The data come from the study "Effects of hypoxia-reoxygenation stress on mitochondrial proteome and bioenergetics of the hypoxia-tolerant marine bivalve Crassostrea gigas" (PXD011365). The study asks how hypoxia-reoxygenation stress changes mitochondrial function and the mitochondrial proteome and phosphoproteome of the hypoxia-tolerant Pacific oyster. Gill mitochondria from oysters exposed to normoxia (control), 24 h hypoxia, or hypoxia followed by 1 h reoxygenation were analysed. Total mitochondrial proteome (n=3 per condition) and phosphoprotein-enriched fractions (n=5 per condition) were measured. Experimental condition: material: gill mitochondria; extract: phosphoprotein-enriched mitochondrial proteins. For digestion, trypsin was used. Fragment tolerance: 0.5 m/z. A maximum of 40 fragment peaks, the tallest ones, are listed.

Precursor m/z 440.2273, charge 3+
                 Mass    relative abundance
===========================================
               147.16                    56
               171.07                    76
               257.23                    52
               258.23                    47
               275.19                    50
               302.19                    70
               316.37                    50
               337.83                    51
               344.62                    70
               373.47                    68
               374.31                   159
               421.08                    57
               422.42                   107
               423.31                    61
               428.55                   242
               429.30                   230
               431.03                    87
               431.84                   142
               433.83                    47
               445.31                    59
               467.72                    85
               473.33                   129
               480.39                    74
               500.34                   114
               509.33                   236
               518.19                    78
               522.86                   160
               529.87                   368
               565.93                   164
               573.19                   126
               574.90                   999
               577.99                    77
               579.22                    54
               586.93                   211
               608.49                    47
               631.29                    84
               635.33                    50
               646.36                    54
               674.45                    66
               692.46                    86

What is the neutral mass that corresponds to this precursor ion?
(m/z − 1.00728) × 3 = 1317.660 Da.

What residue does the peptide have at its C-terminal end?
The residue is lysine (K).

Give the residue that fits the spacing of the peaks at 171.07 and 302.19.
A difference of 131.12 is observed; it matches methionine (M), residue mass 131.04.

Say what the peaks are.
147.16 y1 | 171.07 b2 | 257.23 y2-H2O | 275.19 y2 | 302.19 b3 | 344.62 y6++ | 374.31 y3 | 445.31 y4 | 473.33 b9++ | 500.34 y9-H2O++ | 509.33 y9++ | 518.19 b5 | 522.86 b10++ | 565.93 y10-H2O++ | 573.19 y5 | 574.90 y10++ | 586.93 b11++ | 631.29 b6 or y11++

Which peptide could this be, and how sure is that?
GLMSELDQAVQK - secure, 99%

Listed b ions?
b2, b3, b5, b9, b10 and b11.

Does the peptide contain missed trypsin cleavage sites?
None present.

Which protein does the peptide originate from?
Enoyl-CoA hydratase, mitochondrial (A0A8W8ICD2), residues 70 to 81.

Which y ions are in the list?
y1, y2, y3, y4, y5, y6, y9 and y10.